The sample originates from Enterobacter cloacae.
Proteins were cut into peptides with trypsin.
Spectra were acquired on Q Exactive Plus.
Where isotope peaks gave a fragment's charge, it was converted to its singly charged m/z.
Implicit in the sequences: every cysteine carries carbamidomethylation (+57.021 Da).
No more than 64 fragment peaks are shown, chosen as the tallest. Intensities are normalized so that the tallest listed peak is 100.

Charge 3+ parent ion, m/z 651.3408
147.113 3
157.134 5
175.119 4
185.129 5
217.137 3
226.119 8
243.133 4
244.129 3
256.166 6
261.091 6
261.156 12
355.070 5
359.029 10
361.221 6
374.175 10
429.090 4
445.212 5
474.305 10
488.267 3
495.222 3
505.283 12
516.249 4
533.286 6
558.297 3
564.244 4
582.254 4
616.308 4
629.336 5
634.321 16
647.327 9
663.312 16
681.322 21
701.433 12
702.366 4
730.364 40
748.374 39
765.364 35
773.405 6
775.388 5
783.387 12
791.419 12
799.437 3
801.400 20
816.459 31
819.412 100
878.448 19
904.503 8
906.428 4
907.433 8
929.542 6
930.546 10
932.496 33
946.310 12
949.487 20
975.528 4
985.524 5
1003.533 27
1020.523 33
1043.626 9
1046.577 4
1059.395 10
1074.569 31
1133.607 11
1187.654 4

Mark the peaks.
147.113 -> y1, 157.134 -> int. AI-CO, 185.129 -> int. AI, 243.133 -> int. EL, 244.129 -> y2-NH3, 256.166 -> int. AIA, 261.091 -> int. ME, 261.156 -> y2, 374.175 -> int. IME, 445.212 -> int. AIME, 505.283 -> y4, 533.286 -> b4, 558.297 -> y10-H2O++, 616.308 -> y5-H2O, 634.321 -> y5, 647.327 -> b5, 730.364 -> b6-H2O, 748.374 -> b6, 765.364 -> y6, 775.388 -> y14-NH3++, 791.419 -> a7, 801.400 -> b7-H2O, 819.412 -> b7, 878.448 -> y7, 904.503 -> a8, 932.496 -> b8, 949.487 -> y8, 985.524 -> b9-H2O, 1003.533 -> b9, 1020.523 -> y9, 1046.577 -> a10, 1074.569 -> b10, 1133.607 -> y10, 1187.654 -> b11

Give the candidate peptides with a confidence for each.
* RQTFNTAIAAIMELMNK 99%

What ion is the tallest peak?
The ion b7 accounts for m/z 819.412: the first 7 residues (RQTFNTA), charge 1+.

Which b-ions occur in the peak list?
b4, b5, b6, b7, b8, b9, b10 and b11.

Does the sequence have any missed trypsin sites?
1 (after R1).